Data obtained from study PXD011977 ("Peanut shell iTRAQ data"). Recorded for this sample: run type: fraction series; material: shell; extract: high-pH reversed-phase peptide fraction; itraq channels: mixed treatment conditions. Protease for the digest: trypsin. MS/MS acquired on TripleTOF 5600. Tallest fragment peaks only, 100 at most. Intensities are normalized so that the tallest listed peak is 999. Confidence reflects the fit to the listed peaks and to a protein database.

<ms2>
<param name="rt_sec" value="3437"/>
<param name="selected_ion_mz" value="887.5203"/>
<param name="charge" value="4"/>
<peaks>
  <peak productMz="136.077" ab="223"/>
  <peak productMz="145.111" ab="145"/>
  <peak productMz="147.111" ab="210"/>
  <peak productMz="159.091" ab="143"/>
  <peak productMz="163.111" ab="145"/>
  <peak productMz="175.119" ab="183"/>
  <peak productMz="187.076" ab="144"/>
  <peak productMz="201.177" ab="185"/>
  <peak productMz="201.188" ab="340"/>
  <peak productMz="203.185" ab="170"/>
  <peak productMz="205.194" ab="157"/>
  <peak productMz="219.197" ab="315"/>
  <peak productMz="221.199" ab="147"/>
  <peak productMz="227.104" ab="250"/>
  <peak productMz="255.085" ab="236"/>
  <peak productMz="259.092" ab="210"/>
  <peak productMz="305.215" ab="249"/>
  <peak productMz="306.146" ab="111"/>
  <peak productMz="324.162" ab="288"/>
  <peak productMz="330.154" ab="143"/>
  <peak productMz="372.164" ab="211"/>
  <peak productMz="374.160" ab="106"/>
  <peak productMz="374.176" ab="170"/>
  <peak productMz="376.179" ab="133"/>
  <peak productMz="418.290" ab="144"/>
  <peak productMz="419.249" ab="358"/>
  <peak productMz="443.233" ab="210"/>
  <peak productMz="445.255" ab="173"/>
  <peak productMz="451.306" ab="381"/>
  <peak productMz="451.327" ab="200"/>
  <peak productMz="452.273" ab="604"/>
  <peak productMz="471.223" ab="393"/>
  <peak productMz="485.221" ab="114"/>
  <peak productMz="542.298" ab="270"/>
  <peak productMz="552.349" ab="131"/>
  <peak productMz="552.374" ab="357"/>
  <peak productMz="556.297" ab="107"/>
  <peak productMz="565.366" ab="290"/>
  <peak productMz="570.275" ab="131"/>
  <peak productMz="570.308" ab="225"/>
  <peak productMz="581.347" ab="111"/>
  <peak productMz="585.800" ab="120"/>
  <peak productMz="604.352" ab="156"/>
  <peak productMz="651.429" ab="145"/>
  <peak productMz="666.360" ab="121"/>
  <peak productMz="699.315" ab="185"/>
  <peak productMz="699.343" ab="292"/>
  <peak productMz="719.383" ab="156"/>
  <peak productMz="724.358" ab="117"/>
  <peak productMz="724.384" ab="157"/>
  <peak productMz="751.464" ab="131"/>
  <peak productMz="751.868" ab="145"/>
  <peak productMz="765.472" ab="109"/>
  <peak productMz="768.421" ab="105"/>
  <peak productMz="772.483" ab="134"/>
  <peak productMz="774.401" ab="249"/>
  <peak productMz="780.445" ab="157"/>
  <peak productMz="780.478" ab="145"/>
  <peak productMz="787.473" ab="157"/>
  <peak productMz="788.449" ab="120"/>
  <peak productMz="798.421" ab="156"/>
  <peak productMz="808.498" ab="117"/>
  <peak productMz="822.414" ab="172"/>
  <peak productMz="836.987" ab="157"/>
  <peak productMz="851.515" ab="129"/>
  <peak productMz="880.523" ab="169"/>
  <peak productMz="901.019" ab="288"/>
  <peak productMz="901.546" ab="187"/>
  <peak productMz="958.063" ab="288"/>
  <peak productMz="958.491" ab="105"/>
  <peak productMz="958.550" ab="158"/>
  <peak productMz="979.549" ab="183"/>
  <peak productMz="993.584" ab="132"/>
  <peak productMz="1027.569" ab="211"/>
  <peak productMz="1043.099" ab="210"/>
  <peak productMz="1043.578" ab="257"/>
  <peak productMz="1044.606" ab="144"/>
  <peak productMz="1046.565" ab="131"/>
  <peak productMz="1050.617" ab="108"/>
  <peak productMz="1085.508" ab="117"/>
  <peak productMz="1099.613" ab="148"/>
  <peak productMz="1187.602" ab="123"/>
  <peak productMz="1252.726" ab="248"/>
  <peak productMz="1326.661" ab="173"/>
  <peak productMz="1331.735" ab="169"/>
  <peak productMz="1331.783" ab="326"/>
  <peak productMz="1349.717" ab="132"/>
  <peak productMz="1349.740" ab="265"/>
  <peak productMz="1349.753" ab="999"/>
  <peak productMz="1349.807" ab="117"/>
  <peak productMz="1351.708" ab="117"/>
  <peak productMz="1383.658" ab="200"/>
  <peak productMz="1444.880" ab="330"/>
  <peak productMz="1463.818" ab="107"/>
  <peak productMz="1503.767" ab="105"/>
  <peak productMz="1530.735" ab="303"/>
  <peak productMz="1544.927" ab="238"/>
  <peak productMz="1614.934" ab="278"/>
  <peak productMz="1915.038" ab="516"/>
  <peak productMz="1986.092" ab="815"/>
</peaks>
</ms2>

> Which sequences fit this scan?
(itraq8)-FLWVIRPDLVAGENAVLPPEFVEVTK(itraq8), 99%

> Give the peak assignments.
immonium W = 159.091 | whole tag = 305.215 | b1 = 452.273 | PPEF internal = 471.223 | y2 = 552.374 | b2 = 565.366 | y3 = 651.429 | b10(2+) = 772.483 | y4 = 780.478 | b13(2+) = 901.019 | b16(2+) = 1043.099 | y17-17(2+) = 1043.578 | y18-18(2+) = 1099.613 | y8 = 1252.726 | y9-18 = 1331.735 | b8 = 1331.783 | y9 = 1349.753 | b9 = 1444.880 | y12-18 = 1614.934 | b14 = 1915.038 | b15 = 1986.092

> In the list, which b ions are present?
b1, b2, b8, b9, b10, b13, b14, b15 and b16.